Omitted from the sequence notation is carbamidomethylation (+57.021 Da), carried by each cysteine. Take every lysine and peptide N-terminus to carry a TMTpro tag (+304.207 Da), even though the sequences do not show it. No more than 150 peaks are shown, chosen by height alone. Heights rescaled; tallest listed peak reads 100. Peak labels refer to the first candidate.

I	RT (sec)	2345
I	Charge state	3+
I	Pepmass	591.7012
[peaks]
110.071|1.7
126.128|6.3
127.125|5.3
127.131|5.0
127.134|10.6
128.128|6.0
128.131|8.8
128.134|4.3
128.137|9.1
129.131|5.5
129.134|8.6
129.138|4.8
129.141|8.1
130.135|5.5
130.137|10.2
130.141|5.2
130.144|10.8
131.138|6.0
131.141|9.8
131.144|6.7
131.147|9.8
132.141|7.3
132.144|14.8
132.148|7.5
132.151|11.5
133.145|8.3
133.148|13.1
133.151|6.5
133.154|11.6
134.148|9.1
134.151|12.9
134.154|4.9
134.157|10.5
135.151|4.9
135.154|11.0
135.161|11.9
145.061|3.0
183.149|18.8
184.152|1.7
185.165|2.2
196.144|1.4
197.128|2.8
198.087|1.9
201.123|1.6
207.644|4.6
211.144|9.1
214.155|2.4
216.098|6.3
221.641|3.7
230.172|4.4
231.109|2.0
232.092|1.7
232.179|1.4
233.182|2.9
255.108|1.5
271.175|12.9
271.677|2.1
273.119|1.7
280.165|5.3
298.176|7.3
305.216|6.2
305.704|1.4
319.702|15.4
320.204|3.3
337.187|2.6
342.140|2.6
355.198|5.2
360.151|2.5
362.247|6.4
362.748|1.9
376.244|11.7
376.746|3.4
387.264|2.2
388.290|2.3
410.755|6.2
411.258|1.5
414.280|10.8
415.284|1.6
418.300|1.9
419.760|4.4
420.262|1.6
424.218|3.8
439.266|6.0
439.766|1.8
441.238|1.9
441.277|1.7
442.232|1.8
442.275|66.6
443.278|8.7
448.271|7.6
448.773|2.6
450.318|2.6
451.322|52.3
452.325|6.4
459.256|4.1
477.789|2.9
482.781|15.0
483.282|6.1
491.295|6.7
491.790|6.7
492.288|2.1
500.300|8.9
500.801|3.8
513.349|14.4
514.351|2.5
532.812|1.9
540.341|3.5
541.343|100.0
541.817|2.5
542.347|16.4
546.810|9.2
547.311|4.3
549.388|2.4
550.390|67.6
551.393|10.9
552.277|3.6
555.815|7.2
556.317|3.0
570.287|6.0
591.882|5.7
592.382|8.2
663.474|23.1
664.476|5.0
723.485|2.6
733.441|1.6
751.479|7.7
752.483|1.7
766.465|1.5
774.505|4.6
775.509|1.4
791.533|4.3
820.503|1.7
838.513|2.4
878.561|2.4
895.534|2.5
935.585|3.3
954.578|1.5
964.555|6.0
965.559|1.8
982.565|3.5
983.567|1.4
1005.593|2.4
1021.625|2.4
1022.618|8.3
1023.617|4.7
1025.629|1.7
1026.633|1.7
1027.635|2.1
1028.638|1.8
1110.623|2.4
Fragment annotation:
- 451.322: y1 +K
- 550.390: y2 +V
- 663.474: y3 +I
- 791.533: y4 +Q
- 878.561: y5 +S
- 935.585: y6 +G
- 1022.618: y7 +S
- 442.275: b1 +H
- 221.641: b1²⁺
- 541.343: b2 +V
- 271.175: b2²⁺
- 319.702: b3²⁺ +P
- 751.479: b4 +L
- 376.244: b4²⁺
- 838.513: b5 +S
- 419.760: b5²⁺
- 895.534: b6 +G
- 448.271: b6²⁺
- 982.565: b7 +S
- 491.790: b7²⁺
- 1110.623: b8 +Q
- 555.815: b8²⁺
- 774.505: y4-NH3
- 1005.593: y7-NH3
- 820.503: b5-H2O
- 410.755: b5-H2O²⁺
- 439.266: b6-H2O²⁺
- 964.555: b7-H2O
- 482.781: b7-H2O²⁺
- 546.810: b8-H2O²⁺
- 414.280: a1
- 513.349: a2
- 723.485: a4
- 145.061: internal-SG
- 183.149: internal-PL-CO
- 197.128: internal-VP
- 198.087: internal-SQ-H2O
- 201.123: internal-LS
- 211.144: internal-PL
- 216.098: internal-SQ
- 232.092: internal-SGS
- 255.108: internal-GSQ-H2O
- 273.119: internal-GSQ
- 280.165: internal-PLS-H2O
- 298.176: internal-PLS
- 355.198: internal-PLSG
- 360.151: internal-SGSQ
- 442.232: internal-PLSGS
- 570.287: internal-PLSGSQ
- 110.071: immonium H
- 305.216: cleaved tag
- 126.128: tag reporter
- 127.125: tag reporter
- 127.131: tag reporter
- 127.134: tag reporter
- 128.128: tag reporter
- 128.131: tag reporter
- 128.134: tag reporter
- 128.137: tag reporter
- 129.131: tag reporter
- 129.134: tag reporter
- 129.138: tag reporter
- 129.141: tag reporter
- 130.135: tag reporter
- 130.137: tag reporter
- 130.141: tag reporter
- 130.144: tag reporter
- 131.138: tag reporter
- 131.141: tag reporter
- 131.144: tag reporter
- 131.147: tag reporter
- 132.141: tag reporter
- 132.144: tag reporter
- 132.148: tag reporter
- 132.151: tag reporter
- 133.145: tag reporter
- 133.148: tag reporter
- 133.151: tag reporter
- 133.154: tag reporter
- 134.148: tag reporter
- 134.151: tag reporter
- 134.154: tag reporter
- 134.157: tag reporter
- 135.151: tag reporter
- 135.154: tag reporter
- 135.161: tag reporter
- 184.152: internal-PL-CO M+1
- 271.677: b2²⁺ M+1
- 320.204: b3²⁺ M+1
- 376.746: b4²⁺ M+1
- 411.258: b5-H2O²⁺ M+1
- 415.284: a1 M+1
- 420.262: b5²⁺ M+1
- 439.766: b6-H2O²⁺ M+1
- 443.278: b1 M+1
- 448.773: b6²⁺ M+1
- 452.325: y1 M+1
- 483.282: b7-H2O²⁺ M+1
- 492.288: b7²⁺ M+1
- 514.351: a2 M+1
- 542.347: b2 M+1
- 547.311: b8-H2O²⁺ M+1
- 551.393: y2 M+1
- 556.317: b8²⁺ M+1
- 664.476: y3 M+1
- 752.483: b4 M+1
- 775.509: y4-NH3 M+1
- 965.559: b7-H2O M+1
- 983.567: b7 M+1
- 1023.617: y7 M+1
Candidate: HVPLSGSQIVK (confidence 99%)
Molecular formula: C68[13C]14H139N17[15N]4O21
Calculated mass: 1772.0805 Da
Mass error: +0.7 ppm
Share of listed intensity explained: 89%
Cleavages seen: 10 of 10
Protein's organism: Homo sapiens
Observed mass: 1772.082 Da

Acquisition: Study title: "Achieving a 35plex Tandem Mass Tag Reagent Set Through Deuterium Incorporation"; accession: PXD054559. Organism: Homo sapiens. Recorded for this sample: material: cells. Proteolytic enzyme: trypsin. Fragmentation technique: HCD.